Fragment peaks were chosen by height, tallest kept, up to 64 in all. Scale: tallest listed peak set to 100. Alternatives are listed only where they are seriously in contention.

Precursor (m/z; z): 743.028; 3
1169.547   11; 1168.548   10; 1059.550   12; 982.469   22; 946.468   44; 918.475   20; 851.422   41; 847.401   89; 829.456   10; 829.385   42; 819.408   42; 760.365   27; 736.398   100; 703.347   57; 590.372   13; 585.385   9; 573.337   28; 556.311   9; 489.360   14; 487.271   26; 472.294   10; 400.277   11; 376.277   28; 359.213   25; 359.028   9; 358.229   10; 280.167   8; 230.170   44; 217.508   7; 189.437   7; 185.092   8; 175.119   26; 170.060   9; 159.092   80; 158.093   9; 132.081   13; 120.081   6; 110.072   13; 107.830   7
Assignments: 158.093 -> y1-NH3 | 159.092 -> imm. W | 175.119 -> y1 | 185.092 -> internal PS | 230.170 -> tag ion | 359.213 -> b1 | 487.271 -> b2 | 556.311 -> y5-NH3 | 573.337 -> y5 | 703.347 -> b4 | 736.398 -> y6 | 760.365 -> b5 | 819.408 -> a6 | 829.385 -> b6-H2O | 847.401 -> b6 | 851.422 -> y7 | 918.475 -> a7 | 946.468 -> b7 | 982.469 -> y8 | 1059.550 -> b8 | 1168.548 -> y9 | 1169.547 -> y9 13C
Shortlist:
  [TMT6plex]-EQTDGSVIWMDYPSLTR (secure, 99%)
PTMs: a TMT 6/10/11-plex tag on the N-terminus; Matched intensity: 81%; Backbone bonds with an ion: 12 of 16; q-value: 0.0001; Source protein: Pyruvate kinase (pklr, Q7SXK3); Position in protein: 156-172; Protein's organism: Danio rerio; Neutral mass: 2226.062 Da; Residues whose order the peaks leave open: T3-D4, P13-T16

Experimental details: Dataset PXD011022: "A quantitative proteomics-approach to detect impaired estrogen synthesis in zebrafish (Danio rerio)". The sample originates from Danio rerio. Conditions of this sample: material: liver; time: 21 days exposure. Protease used: trypsin. The mass spectrometer was Q Exactive.